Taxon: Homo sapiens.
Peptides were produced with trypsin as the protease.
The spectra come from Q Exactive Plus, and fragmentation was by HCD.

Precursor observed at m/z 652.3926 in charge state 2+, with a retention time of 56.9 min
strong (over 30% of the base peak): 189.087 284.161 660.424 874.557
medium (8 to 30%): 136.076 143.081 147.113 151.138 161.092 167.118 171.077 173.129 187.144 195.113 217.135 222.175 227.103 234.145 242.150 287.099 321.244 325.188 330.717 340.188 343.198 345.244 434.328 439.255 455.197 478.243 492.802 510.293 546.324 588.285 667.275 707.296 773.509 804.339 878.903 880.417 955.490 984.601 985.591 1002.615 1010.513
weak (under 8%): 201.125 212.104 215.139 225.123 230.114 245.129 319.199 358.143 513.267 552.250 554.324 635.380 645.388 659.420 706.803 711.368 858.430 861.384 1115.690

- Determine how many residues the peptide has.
  A total of 12 residues.

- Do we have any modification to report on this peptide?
  Yes, specifically a SILAC label on K12.

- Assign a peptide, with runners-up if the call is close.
  1. STLQTLPEIVAK(+4.03) (almost certain)

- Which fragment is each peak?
  y1 = 151.138; y2 = 222.175; y3 = 321.244; y4 = 434.328; y6 = 660.424; y6++ = 330.717; y7 = 773.509; y8 = 874.557; y9 = 1002.615; y10 = 1115.690; b2 = 189.087; y9-H2O = 984.601; y9-NH3 = 985.591; y9-H2O++ = 492.802; b2-H2O = 171.077; b3-H2O = 284.161; b5-H2O = 513.267; a2 = 161.092; int TL-CO = 187.144; int QT-H2O = 212.104; int TL = 215.139; int PE = 227.103; int QT = 230.114; int LQ = 242.150; int TLQ-H2O = 325.188; int LPE = 340.188; int TLQ = 343.198; int PEIV = 439.255; int PEIVA = 510.293